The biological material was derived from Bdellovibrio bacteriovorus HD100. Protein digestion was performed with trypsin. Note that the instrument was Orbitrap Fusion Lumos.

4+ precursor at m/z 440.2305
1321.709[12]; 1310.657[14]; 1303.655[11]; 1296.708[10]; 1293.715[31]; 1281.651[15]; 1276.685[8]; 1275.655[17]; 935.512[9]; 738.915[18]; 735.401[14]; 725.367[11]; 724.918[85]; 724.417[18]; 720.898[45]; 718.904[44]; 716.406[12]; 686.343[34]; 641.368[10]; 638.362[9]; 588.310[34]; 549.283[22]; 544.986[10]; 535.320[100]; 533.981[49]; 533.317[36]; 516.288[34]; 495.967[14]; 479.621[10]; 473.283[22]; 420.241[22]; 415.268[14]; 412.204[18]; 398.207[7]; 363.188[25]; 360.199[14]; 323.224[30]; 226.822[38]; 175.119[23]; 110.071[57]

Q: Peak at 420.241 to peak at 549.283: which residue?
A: That is a gap of 129.042, so it matches glutamate (E) (residue mass 129.043).

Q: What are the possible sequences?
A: (tmtpro)-DEHHPLHDLNAR
Probability: 0.99

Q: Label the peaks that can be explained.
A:
175.119 y1
360.199 y3
473.283 y4
588.310 y5
725.367 y6
363.188 y6^2
935.512 y8
420.241 b1
549.283 b2
686.343 b3
412.204 b4^2
110.071 imm(H)

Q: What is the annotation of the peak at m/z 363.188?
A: The identity of the m/z 363.188 peak is y6^2: the last 6 residues (HDLNAR), charge 2+.

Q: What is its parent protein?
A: NADH dehydrogenase I chain M (nuoM, Q6MGN7), residues 447 to 458.